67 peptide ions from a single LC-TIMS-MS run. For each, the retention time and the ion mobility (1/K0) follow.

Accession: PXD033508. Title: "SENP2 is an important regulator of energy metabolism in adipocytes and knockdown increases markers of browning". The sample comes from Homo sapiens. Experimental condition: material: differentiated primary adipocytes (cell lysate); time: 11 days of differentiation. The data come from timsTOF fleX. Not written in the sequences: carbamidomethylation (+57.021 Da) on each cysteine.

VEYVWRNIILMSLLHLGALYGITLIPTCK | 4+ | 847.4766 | 80.9 min | 1.044
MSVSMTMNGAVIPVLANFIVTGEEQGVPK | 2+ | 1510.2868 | 80.3 min | 1.426
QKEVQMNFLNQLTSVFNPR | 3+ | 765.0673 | 77.5 min | 0.915
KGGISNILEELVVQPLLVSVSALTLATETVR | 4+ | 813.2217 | 82.1 min | 0.910
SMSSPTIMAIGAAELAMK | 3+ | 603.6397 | 71.1 min | 0.919
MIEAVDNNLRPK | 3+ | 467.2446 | 14.1 min | 0.775
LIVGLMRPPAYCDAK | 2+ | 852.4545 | 36.4 min | 1.102
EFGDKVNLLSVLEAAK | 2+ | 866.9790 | 67.3 min | 1.104
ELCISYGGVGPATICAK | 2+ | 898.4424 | 42.5 min | 1.078
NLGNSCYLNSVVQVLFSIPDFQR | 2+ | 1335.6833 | 80.7 min | 1.328
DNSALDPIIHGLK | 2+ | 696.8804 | 40.9 min | 0.981
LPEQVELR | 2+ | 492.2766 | 18.2 min | 0.833
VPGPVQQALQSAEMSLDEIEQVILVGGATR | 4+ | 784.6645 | 81.7 min | 0.967
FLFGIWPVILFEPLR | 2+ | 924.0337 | 81.5 min | 1.114
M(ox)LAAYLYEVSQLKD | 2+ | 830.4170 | 56.9 min | 1.037
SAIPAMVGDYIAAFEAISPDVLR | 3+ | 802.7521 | 80.8 min | 1.006
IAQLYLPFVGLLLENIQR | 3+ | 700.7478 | 81.1 min | 0.975
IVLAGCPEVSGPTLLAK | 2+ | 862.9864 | 43.9 min | 1.065
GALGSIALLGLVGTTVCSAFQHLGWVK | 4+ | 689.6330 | 81.2 min | 0.941
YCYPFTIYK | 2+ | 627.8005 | 43.9 min | 0.892
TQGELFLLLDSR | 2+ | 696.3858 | 65.7 min | 0.966
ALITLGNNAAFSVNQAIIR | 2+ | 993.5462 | 59.6 min | 1.158
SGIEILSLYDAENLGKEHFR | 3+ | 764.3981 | 56.3 min | 0.992
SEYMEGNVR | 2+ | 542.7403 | 6.7 min | 0.836
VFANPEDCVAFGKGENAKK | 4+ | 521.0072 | 18.6 min | 0.783
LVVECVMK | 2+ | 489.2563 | 21.4 min | 0.811
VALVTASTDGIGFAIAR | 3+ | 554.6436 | 53.8 min | 0.831
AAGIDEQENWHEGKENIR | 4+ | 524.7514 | 11.1 min | 0.794
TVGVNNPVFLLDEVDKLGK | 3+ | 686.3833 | 69.5 min | 0.922
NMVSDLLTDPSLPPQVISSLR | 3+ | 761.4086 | 79.0 min | 0.867
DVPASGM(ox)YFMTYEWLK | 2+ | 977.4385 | 70.0 min | 1.111
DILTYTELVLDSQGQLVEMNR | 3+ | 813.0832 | 80.0 min | 1.013
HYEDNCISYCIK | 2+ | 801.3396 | 16.7 min | 1.022
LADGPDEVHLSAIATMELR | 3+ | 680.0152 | 50.9 min | 0.842
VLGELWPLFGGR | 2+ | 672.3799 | 77.8 min | 0.927
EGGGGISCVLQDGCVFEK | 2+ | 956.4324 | 47.5 min | 1.102
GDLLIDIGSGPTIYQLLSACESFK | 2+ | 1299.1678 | 80.0 min | 1.321
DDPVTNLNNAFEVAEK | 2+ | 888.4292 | 48.7 min | 1.053
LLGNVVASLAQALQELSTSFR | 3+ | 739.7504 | 81.8 min | 0.971
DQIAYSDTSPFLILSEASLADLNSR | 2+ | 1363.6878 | 80.1 min | 1.343
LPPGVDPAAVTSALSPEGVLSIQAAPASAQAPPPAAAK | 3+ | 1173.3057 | 66.9 min | 1.103
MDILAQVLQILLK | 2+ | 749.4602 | 81.9 min | 1.017
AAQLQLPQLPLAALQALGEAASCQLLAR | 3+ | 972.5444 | 80.9 min | 1.190
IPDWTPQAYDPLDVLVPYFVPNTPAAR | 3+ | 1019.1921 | 80.3 min | 1.001
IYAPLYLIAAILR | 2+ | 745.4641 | 81.3 min | 1.018
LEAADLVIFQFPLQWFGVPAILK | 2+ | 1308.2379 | 81.4 min | 1.348
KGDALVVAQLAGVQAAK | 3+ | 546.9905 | 34.6 min | 0.866
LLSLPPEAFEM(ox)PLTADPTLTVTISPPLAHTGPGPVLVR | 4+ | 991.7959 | 78.2 min | 1.158
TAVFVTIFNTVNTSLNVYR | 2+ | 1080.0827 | 80.0 min | 1.308
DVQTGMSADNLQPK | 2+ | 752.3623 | 15.9 min | 0.970
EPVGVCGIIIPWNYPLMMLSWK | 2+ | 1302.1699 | 80.8 min | 1.318
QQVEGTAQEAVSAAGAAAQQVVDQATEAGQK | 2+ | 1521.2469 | 72.9 min | 1.404
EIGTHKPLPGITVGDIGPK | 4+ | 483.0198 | 28.3 min | 0.783
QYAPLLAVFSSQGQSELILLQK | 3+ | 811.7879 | 79.7 min | 1.016
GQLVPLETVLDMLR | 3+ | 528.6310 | 80.4 min | 0.825
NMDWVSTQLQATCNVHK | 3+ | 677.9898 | 37.2 min | 0.877
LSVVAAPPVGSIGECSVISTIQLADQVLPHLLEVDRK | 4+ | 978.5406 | 80.4 min | 1.078
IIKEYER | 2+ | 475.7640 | 5.0 min | 0.807
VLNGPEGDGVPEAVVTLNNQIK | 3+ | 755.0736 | 49.0 min | 1.003
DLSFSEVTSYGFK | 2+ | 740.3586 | 54.7 min | 0.981
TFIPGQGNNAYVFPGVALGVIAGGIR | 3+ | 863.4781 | 79.6 min | 1.114
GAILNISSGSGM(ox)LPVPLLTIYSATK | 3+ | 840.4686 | 79.0 min | 1.063
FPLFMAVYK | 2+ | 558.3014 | 60.8 min | 0.861
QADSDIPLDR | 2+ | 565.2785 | 12.7 min | 0.852
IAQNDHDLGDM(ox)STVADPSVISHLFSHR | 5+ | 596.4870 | 46.0 min | 0.841
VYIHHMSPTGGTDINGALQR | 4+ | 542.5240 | 17.8 min | 0.848
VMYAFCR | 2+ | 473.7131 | 22.7 min | 0.802